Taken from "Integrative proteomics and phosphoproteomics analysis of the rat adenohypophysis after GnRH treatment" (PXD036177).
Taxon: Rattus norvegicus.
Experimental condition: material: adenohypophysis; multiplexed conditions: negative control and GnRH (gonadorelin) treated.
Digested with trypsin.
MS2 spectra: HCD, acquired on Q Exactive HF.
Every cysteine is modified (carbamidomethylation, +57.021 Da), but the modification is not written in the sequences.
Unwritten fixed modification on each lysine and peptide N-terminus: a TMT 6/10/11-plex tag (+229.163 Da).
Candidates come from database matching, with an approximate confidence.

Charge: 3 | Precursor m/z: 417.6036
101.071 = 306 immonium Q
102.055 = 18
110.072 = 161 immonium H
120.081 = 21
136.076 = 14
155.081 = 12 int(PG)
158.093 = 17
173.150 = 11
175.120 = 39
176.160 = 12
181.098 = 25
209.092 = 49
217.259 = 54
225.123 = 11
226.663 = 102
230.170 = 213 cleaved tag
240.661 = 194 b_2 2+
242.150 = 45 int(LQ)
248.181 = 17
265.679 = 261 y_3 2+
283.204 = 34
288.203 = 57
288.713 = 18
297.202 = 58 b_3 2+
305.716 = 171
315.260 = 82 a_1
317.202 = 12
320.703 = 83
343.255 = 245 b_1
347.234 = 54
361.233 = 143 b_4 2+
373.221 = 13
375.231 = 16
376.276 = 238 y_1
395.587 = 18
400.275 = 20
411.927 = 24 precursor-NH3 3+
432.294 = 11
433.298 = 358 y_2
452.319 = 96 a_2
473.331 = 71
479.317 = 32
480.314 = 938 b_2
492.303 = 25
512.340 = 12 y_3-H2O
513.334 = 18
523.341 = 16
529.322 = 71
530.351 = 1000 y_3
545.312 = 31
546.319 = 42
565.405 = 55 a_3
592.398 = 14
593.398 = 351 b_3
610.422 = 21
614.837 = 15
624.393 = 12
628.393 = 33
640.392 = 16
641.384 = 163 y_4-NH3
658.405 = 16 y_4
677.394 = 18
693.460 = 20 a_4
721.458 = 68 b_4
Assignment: IHLQPGK (confidence 0.98)
Chemical formula: C52[13C]8H101N13[15N]2O13; Calculated monoisotopic mass: 1249.7912 Da; Mass error: -1.8 ppm; Cleavages seen: 6 of 6; Species: Rattus norvegicus; Measured neutral mass: 1249.789 Da